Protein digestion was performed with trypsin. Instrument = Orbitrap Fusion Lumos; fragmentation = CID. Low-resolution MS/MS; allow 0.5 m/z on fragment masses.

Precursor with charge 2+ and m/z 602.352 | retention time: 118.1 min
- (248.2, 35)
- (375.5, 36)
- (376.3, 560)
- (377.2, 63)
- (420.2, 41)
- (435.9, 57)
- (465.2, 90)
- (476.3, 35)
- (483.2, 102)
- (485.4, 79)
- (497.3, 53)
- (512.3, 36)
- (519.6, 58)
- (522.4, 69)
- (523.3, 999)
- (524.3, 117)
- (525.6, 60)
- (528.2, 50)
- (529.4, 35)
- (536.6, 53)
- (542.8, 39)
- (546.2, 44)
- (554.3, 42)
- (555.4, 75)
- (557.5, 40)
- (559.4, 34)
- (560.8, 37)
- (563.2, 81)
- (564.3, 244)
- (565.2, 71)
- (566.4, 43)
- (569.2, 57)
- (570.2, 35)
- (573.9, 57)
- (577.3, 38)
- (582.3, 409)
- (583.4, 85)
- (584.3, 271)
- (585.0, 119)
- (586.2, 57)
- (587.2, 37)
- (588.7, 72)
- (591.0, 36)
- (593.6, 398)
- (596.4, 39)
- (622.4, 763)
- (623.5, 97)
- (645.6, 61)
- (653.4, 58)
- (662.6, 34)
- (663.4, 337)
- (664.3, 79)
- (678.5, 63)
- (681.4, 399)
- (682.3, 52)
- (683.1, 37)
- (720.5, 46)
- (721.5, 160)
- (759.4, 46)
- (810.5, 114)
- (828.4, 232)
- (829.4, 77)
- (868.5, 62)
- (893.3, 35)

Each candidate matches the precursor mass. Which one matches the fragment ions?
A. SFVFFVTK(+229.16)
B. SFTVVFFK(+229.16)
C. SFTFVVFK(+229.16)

C = SFTFVVFK(+229.16).

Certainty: 0.99
Marked peaks:
- 376.3: y1
- 377.2: y1 13C
- 465.2: b4-18
- 483.2: b4
- 523.3: y2
- 524.3: y2 13C
- 554.3: a5
- 564.3: b5-18
- 565.2: b5-18 13C
- 582.3: b5
- 583.4: b5 13C
- 593.6: precursor-18^2
- 622.4: y3
- 623.5: y3 13C
- 653.4: a6
- 663.4: b6-18
- 664.3: b6-18 13C
- 681.4: b6
- 682.3: b6 13C
- 721.5: y4
- 810.5: b7-18
- 828.4: b7
- 829.4: b7 13C
- 868.5: y5